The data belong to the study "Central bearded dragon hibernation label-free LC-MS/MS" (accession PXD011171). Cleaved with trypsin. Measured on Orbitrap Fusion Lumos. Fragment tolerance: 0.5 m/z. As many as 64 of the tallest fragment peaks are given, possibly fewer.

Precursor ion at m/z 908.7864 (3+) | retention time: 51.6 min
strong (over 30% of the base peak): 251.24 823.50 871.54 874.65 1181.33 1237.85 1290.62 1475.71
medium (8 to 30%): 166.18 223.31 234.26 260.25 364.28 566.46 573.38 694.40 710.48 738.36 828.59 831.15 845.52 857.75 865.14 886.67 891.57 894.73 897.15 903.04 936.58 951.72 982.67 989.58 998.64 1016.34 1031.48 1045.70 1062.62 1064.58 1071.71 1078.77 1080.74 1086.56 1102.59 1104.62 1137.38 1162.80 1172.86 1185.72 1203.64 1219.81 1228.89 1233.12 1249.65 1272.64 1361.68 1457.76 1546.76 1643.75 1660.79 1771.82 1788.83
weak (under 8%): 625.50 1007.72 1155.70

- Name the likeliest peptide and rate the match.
  IHISDQELQNANASVDDSRLEELK (prob. 0.99)

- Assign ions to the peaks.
  223.31 is a2, 251.24 is b2, 260.25 is y2, 364.28 is b3, 566.46 is b5, 625.50 is b11²⁺, 694.40 is b6, 738.36 is y13²⁺, 823.50 is b7, 831.15 is y15²⁺, 871.54 is y23³⁺, 874.65 is y7, 903.04 is p-H2O³⁺, 936.58 is b8, 951.72 is y17²⁺, 989.58 is y8, 1016.34 is y18²⁺, 1064.58 is b9, 1086.56 is y9-H2O, 1104.62 is y9, 1181.33 is y21²⁺, 1185.72 is y10-H2O, 1203.64 is y10, 1228.89 is y22-H2O²⁺, 1233.12 is b22²⁺, 1237.85 is y22²⁺, 1249.65 is b11, 1272.64 is y11-H2O, 1290.62 is y11, 1361.68 is y12, 1475.71 is y13, 1546.76 is y14, 1660.79 is y15, 1788.83 is y16